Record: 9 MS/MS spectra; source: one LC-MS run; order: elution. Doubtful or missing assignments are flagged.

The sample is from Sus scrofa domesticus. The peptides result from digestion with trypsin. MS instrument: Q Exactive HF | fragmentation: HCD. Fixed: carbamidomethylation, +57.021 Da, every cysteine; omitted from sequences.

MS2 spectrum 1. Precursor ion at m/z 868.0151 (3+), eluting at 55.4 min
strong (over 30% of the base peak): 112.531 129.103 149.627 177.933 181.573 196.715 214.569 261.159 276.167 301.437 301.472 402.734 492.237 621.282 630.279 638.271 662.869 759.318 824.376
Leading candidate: ESRQEEMNSQQDEEEMETDTR selected as M+1 (confidence 85%); alternatively something else (confidence 15%)
Bond coverage: 5 of 20 | Order not fixed by the main ion series: E1-E5, M7-M16, T18-D19, T20-R21
Fragment assignments: 276.17 = y2+; 492.24 = y4+; 621.28 = y5+; 630.28 = b5+; 759.32 = b6+

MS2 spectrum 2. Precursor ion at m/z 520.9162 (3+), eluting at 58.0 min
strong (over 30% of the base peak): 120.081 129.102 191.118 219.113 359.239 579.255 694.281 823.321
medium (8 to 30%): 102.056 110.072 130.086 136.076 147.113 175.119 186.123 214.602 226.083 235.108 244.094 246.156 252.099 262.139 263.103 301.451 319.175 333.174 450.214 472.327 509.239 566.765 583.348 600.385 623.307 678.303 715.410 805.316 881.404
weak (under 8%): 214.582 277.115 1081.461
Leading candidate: ENALDRAEQAEADK selected as M+1 (confidence 45%); alternatively ENAIDRAEQAEADK selected as M+1 (confidence 45%)
The sequence fits with Ile and with Leu.
Fragment assignments, assuming the first: 147.11 = y1+; 262.14 = y2+; 333.17 = y3+; 566.77 = y10++; 623.31 = y11++; 244.09 = b2+; 450.21 = b8++; 129.10 = y1-H2O+; 130.09 = y1-NH3+; 226.08 = b2-H2O+; 881.40 = b8-H2O+; 102.06 = a1+

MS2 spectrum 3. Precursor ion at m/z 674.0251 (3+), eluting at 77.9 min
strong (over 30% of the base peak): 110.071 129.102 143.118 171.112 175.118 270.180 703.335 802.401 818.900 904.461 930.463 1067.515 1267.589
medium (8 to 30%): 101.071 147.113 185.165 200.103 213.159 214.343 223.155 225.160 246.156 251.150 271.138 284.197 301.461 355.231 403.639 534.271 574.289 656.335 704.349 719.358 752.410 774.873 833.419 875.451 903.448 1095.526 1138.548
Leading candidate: VAVLAQAVEAHQVEAEQAR selected as M+1 (confidence 99%)
Bond coverage: 13 of 18 | Order not fixed by the main ion series: V1-A2, A5-Q6, A7-V8, A15-Q17
Fragment assignments: 175.12 = y1+; 246.16 = y2+; 574.29 = y5+; 703.34 = y6+; 802.40 = y7+; 930.46 = y8+; 1067.52 = y9+; 534.27 = y9++; 1138.55 = y10+; 1267.59 = y11+; 719.36 = y13++; 818.90 = y15++; 875.45 = y16++; 171.11 = b2+; 270.18 = b3+; 774.87 = y14-NH3++; 143.12 = a2+; 185.17 = internal VL-CO; 200.10 = internal AQ; 213.16 = internal VL; 271.14 = internal AQA; 284.20 = internal AVL; 355.23 = internal AVLA; 101.07 = imm. Q; 110.07 = imm. H

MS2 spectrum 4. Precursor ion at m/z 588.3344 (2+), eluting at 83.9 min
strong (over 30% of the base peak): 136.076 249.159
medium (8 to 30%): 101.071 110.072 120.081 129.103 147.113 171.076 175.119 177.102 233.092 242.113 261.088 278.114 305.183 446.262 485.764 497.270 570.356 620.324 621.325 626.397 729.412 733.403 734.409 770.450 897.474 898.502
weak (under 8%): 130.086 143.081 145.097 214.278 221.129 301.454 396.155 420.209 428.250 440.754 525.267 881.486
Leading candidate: YLQGSPLQLR selected as M+1 (confidence 85%); alternatively something else (confidence 15%)
Bond coverage: 4 of 9 | Order not fixed by the main ion series: Y1-L2, G4-S5, P6-L9
Fragment assignments: 175.12 = y1+; 626.40 = y5+; 770.45 = y7+; 898.50 = y8+; 881.49 = y8-NH3+; 440.75 = y8-H2O++; 249.16 = a2+; 242.11 = internal GSP; 101.07 = imm. Q; 136.08 = imm. Y

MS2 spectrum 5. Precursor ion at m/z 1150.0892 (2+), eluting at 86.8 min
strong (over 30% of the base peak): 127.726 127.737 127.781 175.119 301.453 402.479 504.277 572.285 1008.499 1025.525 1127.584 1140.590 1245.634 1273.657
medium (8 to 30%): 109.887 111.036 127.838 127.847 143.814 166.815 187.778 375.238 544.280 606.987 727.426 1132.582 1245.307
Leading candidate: GQTREPQVYTLPPPTEELSR selected as M+1 (confidence 90%)
Bond coverage: 5 of 19 | Order not fixed by the main ion series: G1-E5, P6-L11, P12-E16, L18-S19
Fragment assignments: 175.12 = y1+; 375.24 = y3+; 504.28 = y4+; 1025.53 = y9+; 572.29 = b5+; 1273.66 = b11+; 1008.50 = y9-NH3+; 544.28 = a5+; 1140.59 = parent-H2O++

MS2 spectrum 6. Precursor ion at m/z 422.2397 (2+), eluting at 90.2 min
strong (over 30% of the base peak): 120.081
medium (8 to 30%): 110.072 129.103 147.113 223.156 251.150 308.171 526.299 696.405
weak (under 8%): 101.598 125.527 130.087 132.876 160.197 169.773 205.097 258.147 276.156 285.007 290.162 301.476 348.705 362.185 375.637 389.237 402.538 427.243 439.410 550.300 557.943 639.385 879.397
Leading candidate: FGLHLEK (confidence 99%)
Error: -0.2 ppm | Bond coverage: 6 of 6 | Order not fixed by the main ion series: none
Fragment assignments: 147.11 = y1+; 276.16 = y2+; 389.24 = y3+; 526.30 = y4+; 639.39 = y5+; 696.41 = y6+; 348.71 = y6++; 205.10 = b2+; 129.10 = y1-H2O+; 130.09 = y1-NH3+; 258.15 = y2-H2O+; 223.16 = internal LH-CO; 251.15 = internal LH; 308.17 = internal GLH; 110.07 = imm. H; 120.08 = imm. F

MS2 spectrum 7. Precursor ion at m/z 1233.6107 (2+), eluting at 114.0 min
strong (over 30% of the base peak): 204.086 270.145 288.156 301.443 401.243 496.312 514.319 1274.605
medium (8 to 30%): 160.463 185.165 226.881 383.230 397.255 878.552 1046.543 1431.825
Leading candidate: TSVLIVYGDQDPMGQTSFEHLK selected as M+1 (confidence 90%)
Bond coverage: 6 of 21 | Order not fixed by the main ion series: T1-V3, V6-D11, P12-M13, G14-E19, H20-K22
Fragment assignments: 397.26 = y3+; 1046.54 = y9+; 1274.61 = y11+; 288.16 = b3+; 401.24 = b4+; 514.32 = b5+; 270.15 = b3-H2O+; 383.23 = b4-H2O+; 496.31 = b5-H2O+

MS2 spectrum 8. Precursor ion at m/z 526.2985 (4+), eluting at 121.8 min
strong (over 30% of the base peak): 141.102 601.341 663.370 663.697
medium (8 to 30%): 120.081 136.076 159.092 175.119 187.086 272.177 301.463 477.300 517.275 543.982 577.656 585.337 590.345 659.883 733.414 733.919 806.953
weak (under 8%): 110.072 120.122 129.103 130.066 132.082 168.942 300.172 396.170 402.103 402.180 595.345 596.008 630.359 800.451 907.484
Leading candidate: LWATFFRPELVRPALER selected as M+1 (confidence 99%)
Bond coverage: 8 of 16 | Order not fixed by the main ion series: F5-R7, P8-E9, L10-R12, P13-E16
Fragment assignments: 175.12 = y1+; 585.34 = y5+; 477.30 = y8++; 590.35 = y10++; 543.98 = y13+++; 577.66 = y14+++; 601.34 = y15+++; 663.37 = y16+++; 300.17 = b2+; 659.88 = y11-NH3++; 733.41 = y12-NH3++; 806.95 = y13-NH3++; 272.18 = a2+; 120.08 = imm. F; 159.09 = imm. W; 733.92 = y12-NH3++ isotope

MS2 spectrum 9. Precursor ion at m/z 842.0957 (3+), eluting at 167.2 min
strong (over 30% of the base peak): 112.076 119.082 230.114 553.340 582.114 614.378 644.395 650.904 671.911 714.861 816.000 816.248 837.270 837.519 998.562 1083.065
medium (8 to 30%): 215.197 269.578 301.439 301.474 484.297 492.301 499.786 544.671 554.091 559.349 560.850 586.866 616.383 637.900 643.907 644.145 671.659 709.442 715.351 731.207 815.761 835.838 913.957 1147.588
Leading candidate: TQEPAGLAVIDWEDWRPVWVR selected as M+1 (confidence 90%)
Bond coverage: 4 of 20 | Order not fixed by the main ion series: T1-Q2, P4-D11, W12-D14, W15-R21
Fragment assignments: 998.56 = y7+; 499.79 = y7++; 714.86 = y10++; 1083.07 = y18++; 1147.59 = y19++; 230.11 = b2+